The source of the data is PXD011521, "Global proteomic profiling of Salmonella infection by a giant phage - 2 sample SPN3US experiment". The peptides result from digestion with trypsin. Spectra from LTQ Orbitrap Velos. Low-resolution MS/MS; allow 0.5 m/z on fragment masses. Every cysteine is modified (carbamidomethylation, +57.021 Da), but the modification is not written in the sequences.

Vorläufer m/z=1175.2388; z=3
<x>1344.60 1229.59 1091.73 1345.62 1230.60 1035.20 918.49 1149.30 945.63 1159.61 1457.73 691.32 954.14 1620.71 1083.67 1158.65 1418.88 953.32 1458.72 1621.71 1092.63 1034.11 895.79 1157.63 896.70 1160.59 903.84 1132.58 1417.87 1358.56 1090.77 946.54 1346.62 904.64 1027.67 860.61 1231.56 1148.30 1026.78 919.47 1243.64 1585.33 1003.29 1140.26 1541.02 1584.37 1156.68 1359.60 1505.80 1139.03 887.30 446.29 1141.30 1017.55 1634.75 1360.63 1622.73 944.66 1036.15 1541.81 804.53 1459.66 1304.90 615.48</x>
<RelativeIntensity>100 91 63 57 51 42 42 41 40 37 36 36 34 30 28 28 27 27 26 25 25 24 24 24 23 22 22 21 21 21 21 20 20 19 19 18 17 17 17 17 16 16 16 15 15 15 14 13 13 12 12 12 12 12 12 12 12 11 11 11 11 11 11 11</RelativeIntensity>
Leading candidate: unassigned
Measured neutral mass: 3522.695 Da